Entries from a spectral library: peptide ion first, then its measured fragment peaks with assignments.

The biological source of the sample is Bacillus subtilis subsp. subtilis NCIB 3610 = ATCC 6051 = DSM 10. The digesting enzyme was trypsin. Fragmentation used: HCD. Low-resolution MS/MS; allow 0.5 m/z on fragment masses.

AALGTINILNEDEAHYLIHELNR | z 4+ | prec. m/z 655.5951
200.3	7
211.2	10
226.2	9
227.1	6
228.2	37 a3
229.2	7
244.1	6
254.1	18
256.1	9 b3
272.2	10 y2-17
313.2	6 b4
329.2	6
334.8	7 y5^2
339.2	10
341.3	14
368.2	8
369.2	7
386.2	9 a5
396.2	10 b5-18
402.3	11 y3
454.2	9
481.2	10
482.3	10
499.2	8 a6
531.2	15 y4
573.4	7
585.3	9
597.7	9
598.4	7
612.3	7
615.9	14
623.0	22
633.3	10 y10^2
634.3	7
638.1	7
668.3	30 y5
669.3	9 y5 M+1
697.7	7 y11^2
698.7	16
736.2	7 y18^3
755.2	9 y12^2
756.0	16
781.4	16 y6
783.4	11
810.9	10 y13-18^2
820.4	37
868.2	7
869.0	9
877.4	100 y14^2
894.5	15 y7
895.5	7 y7 M+1
925.5	10
933.7	84 y15^2
934.6	46
938.9	17
990.1	21 y16^2
991.1	11
1047.3	36 y17^2
1048.0	14
1048.9	6
1057.5	17 y8
1058.6	10 y8 M+1
1194.6	7 y9
1195.9	11
Confidence: 99%

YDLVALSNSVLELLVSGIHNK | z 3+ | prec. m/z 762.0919
205.2	16
233.0	18
242.1	25
242.9	18
251.1	34 a2
261.2	25 y2
272.2	20
279.1	100 b2
280.2	16
282.2	16
284.1	21
325.1	23
330.1	16
340.1	16
353.1	16
369.1	15
373.2	16
384.1	16
386.0	16
387.2	18
391.2	53
392.1	74 b3
393.1	17 b3 M+1
397.2	15
398.2	37 y3
399.1	21
424.4	19
445.1	17
455.3	16
463.1	33
472.2	24
494.9	18
502.5	19
504.0	16
517.1	20
534.3	26
562.0	20
568.2	21 y5
587.3	18
611.2	19
612.2	19
622.2	16
625.7	16
649.1	23
655.2	64 y6
656.5	30
663.2	18
726.9	16
744.2	35
745.2	17
752.9	20
754.5	70 y7
805.7	44 y15^2
816.3	16
853.4	19
862.3	25 y16^2
867.4	23 y8
868.2	22
897.6	45 y17^2
947.3	25 y18^2
980.4	32 y9
984.3	33
1020.5	21
1109.7	39 y10
Confidence: 99%

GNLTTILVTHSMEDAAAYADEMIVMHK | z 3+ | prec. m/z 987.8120
201.1	21
213.1	25
215.2	30
248.1	20
266.1	26 y2-18
284.1	72 y2
285.2	30
298.1	21
341.1	28
342.2	21
415.0	57 y3
416.2	41
457.4	21
469.1	31
471.4	36
487.1	22 b5
488.2	27
502.1	20
505.1	24
514.3	29 y4
515.3	22
536.0	24
564.2	22
577.3	52
578.0	34
586.2	52
615.2	23
616.2	30
619.0	26 y10^2
620.0	19
633.8	24
686.4	21
693.3	30
694.2	25
695.1	20
701.3	20
713.3	26 b7
726.8	19
729.2	40
757.0	19 b14^2
780.3	66
792.5	19 b15^2
828.6	100
879.4	50
941.4	29
942.5	27
989.9	37
1002.4	22 y8
1003.4	26
1025.3	30 y18^2
1070.4	38
1071.4	28
1073.4	34 y9
1074.4	28 y9 M+1
1075.6	40 y19^2
1076.7	24
1125.8	21
1127.5	22
1153.5	26
1154.5	23
1171.5	39
1172.6	37
1189.6	27
1190.6	51
Confidence: 99%